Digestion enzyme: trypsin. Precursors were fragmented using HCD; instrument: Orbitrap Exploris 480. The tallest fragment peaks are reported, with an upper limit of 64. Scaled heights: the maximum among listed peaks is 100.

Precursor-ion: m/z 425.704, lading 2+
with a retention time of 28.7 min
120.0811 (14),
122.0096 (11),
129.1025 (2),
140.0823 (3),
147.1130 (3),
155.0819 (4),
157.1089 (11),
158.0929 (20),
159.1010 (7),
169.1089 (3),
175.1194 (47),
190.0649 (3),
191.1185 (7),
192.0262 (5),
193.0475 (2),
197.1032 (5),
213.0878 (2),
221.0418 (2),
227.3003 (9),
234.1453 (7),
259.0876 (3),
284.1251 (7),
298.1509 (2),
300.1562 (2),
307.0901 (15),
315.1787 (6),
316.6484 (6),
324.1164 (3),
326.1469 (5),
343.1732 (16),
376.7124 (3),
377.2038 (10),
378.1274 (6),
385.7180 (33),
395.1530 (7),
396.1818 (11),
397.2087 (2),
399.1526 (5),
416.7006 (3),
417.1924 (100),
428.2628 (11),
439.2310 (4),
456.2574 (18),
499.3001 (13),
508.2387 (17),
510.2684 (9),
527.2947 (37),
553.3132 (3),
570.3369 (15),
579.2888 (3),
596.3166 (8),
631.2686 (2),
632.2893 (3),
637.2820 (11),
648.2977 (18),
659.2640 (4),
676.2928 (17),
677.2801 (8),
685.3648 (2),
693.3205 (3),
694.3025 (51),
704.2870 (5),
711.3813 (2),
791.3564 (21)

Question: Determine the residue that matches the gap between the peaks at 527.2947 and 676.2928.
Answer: A gap of 148.9981 fits cysteine (C) with methylthio (MMTS) blocking, residue mass 148.9969.

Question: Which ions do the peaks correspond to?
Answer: y1 +R at 175.12; y2 +C(+45.99) at 324.12; y3 +A at 395.15; y4 +I at 508.24; y5 +E at 637.28; y6 +G at 694.30; b3 +RGE at 343.17; b4 +I at 456.26; b5 +A at 527.29; b6 +C(+45.99) at 676.29; y1-18 at 157.11; y1-17 at 158.09; y2-17 at 307.09; y3-17 at 378.13; y6-17 at 677.28; b2-17 at 197.10; b3-17 at 326.15; b4-17 at 439.23; b5-17 at 510.27; b6-17 at 659.26; a3 at 315.18; a4 at 428.26; a5 at 499.30; a6 at 648.30; parent-18^2+ at 416.70; parent-17^2+ at 417.19; int AC(+45.99)-28 at 193.05; int AC(+45.99) at 221.04; int GEI at 300.16

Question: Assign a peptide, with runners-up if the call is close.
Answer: RGEIAC(+45.99)R (0.99)

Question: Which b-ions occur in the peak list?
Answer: b3, b4, b5 and b6.